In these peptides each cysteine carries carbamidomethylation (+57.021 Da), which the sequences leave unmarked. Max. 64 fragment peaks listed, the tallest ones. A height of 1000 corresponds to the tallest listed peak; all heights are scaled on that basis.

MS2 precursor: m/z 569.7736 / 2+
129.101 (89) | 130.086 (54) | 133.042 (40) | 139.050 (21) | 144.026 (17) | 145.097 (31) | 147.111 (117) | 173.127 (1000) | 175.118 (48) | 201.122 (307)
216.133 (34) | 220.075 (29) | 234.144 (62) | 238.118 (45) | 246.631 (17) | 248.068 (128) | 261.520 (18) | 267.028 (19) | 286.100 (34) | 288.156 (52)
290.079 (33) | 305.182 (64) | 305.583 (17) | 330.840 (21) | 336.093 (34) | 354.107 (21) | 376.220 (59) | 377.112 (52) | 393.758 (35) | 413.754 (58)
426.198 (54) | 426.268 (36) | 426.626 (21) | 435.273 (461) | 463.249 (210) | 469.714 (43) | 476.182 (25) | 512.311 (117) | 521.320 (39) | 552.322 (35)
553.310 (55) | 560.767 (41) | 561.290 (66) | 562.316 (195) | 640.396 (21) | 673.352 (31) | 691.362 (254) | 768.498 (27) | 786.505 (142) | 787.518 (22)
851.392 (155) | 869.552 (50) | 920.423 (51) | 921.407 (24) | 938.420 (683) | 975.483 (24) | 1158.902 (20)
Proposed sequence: SLSCEVSAASK
Confidence: 0.99
PTMs: only the fixed ones; Elemental formula: C45H79N13O19S; Calculated monoisotopic mass: 1137.5336 Da; Precursor mass error: -0.8 ppm; Backbone bonds with an ion: 9 of 10; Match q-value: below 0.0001; From protein: Folliculin (flcn-1, S6FMZ4); Position in protein: 139-149; Taxon: Caenorhabditis elegans; Order taken from the database: S1-L2
Assigned peaks:
* 147.111 = y1
* 234.144 = y2
* 305.182 = y3
* 376.220 = y4
* 463.249 = y5
* 562.316 = y6
* 691.362 = y7
* 851.392 = y8
* 426.198 = y8^2+
* 938.420 = y9
* 469.714 = y9^2+
* 201.122 = b2
* 288.156 = b3
* 129.101 = y1-H2O
* 130.086 = y1-NH3
* 216.133 = y2-H2O
* 673.352 = y7-H2O
* 920.423 = y9-H2O
* 921.407 = y9-NH3
* 173.127 = a2
* 560.767 = precursor-H2O^2+
* 220.075 = SC-CO internal
* 248.068 = SC internal
* 290.079 = CE internal
* 377.112 = SCE internal
* 476.182 = SCEV internal
* 133.042 = imm C(cam)

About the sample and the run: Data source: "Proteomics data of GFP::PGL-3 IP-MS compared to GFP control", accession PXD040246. The analysed material came from Caenorhabditis elegans. Sample details: material: embryos; treatment: heat stress (26 °C); extract: GFP-Trap immunoprecipitation. Protease used: trypsin. Precursors were fragmented using HCD; instrument: Orbitrap Exploris 480.